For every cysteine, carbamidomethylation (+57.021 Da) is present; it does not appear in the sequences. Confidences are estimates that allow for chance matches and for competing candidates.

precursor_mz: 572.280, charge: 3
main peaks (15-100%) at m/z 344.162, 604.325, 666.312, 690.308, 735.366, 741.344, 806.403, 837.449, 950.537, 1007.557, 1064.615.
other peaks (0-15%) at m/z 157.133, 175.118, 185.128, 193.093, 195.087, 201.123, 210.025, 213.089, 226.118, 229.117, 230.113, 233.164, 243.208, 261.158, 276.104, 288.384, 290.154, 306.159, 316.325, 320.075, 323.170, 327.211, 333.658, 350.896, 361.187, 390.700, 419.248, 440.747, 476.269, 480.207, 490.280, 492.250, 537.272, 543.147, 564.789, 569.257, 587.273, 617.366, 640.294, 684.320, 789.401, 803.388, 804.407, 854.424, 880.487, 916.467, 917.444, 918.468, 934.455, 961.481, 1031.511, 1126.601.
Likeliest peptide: EEKAEPPQAMNALMR
Match probability: 99%
Calculated mass: 1713.8178 Da; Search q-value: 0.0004; Taxon: Homo sapiens; Order not fixed by the main ion series: E1-E5
Explained peaks: {"y(1)": 175.118, "y(2)": 306.159, "y(3)": 419.248, "y(4)": 490.280, "y(5)": 604.325, "y(6)": 735.366, "y(7)": 806.403, "y(8)": 934.455, "y(9)": 1031.511, "y(10)++": 564.789, "b(5)": 587.273, "b(6)": 684.320, "y(8)-NH3": 917.444, "b(5)-H2O": 569.257, "b(6)-H2O": 666.312, "b(6)-H2O++": 333.658, "b(12)-NH3++": 640.294, "internal-PPQ": 323.170}

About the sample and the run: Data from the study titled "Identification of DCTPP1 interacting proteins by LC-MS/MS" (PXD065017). The sample under study is from Homo sapiens. Protease for the digest: trypsin. The measurements were made on Orbitrap Eclipse. Charge deconvolution was applied to those fragments whose charge was readable.